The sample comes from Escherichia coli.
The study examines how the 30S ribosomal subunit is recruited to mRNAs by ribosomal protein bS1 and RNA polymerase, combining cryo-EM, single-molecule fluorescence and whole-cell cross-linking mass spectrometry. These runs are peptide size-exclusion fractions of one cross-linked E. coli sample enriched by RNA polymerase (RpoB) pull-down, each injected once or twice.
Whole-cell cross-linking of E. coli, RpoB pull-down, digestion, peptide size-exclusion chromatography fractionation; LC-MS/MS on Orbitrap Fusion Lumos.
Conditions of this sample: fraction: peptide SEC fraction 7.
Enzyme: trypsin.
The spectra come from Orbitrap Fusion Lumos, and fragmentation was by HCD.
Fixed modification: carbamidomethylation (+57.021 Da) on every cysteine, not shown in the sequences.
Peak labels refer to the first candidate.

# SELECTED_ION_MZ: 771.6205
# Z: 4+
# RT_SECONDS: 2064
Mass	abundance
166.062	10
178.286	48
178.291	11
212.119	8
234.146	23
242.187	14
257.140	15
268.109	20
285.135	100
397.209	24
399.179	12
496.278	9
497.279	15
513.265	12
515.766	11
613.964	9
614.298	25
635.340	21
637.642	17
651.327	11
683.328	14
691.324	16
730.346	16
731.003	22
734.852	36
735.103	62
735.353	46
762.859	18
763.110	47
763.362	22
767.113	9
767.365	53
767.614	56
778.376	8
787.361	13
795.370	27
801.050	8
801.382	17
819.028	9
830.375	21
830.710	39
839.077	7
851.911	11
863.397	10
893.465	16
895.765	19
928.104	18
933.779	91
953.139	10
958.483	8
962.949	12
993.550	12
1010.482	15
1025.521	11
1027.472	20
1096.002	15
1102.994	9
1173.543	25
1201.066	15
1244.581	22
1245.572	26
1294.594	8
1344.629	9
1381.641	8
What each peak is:
234.146 y2
257.140 a2
285.135 b2
397.209 y3
399.179 b3
496.278 y4
515.766 b9(2+)
613.964 b16(3+)
637.642 b17(3+)
683.328 b6
691.324 y12(2+)
731.003 y19(3+)
734.852 y26(4+)
735.103 y26(4+)+i
735.353 y26(4+)+2i
767.113 parent-18(4+)
767.365 parent-17(4+)
767.614 parent-17(4+)+i
787.361 b21(3+)
795.370 b14(2+)
801.050 y21(3+)
801.382 y21(3+)+i
830.375 b22(3+)
830.710 b22(3+)+i
851.911 b15(2+)
863.397 b23(3+)
893.465 b8
895.765 y24(3+)
933.779 y25(3+)
962.949 y17(2+)
1010.482 y9
1027.472 y18(2+)
1096.002 y19(2+)
1173.543 y10
1201.066 y21(2+)
1244.581 y11
1294.594 b23(2+)
1381.641 y12
Match: FHNGNLPLHENGMQIHAYNGDEVVYSK
Estimated probability: 99%
Molecular formula: C136H199N39O42S | Calculated monoisotopic mass: 3082.4356 Da | Intensity explained: 69% | Bond coverage: 17 of 26 | Taxon: Escherichia coli | Measured neutral mass: 3082.453 Da